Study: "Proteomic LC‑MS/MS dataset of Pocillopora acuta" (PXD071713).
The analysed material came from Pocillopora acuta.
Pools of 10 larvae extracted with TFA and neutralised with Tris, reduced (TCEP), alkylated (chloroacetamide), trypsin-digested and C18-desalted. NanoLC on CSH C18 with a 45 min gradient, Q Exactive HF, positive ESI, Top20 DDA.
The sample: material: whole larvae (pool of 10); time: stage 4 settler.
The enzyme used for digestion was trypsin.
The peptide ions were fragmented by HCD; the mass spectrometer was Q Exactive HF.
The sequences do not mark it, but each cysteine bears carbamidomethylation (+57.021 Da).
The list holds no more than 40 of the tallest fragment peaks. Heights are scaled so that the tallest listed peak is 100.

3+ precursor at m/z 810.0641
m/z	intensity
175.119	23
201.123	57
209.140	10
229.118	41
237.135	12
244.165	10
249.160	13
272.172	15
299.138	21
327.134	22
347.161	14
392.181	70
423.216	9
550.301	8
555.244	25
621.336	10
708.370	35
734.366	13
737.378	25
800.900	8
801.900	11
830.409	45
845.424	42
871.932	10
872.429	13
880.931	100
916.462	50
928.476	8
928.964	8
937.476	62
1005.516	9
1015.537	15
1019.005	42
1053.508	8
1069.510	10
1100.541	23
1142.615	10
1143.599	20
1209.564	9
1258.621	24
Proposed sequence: DIYYITGESKDQVAHSAFVER
Estimated probability: 99%
Mods: none | Precursor error: -0.1 ppm | Cleavages seen: 16 of 20
Fragment assignments: y16²⁺ at 880.931; b3 at 392.181; y17²⁺ at 937.476; a2 at 201.123; y8 at 916.462; y15²⁺ at 830.409; y7 at 845.424; y18²⁺ at 1019.005; b2 at 229.118; y6 at 708.370; b4 at 555.244; y13²⁺ at 737.378; y11 at 1258.621; y1 at 175.119; y19²⁺ at 1100.541; int. YY at 327.134; int. YY-CO at 299.138; y10 at 1143.599; y9 at 1015.537; y16-NH3²⁺ at 872.429; y14²⁺ at 801.900; y5 at 621.336; y16-H2O²⁺ at 871.932; y7²⁺ at 423.216; y4 at 550.301; y17-NH3²⁺ at 928.964; y17-H2O²⁺ at 928.476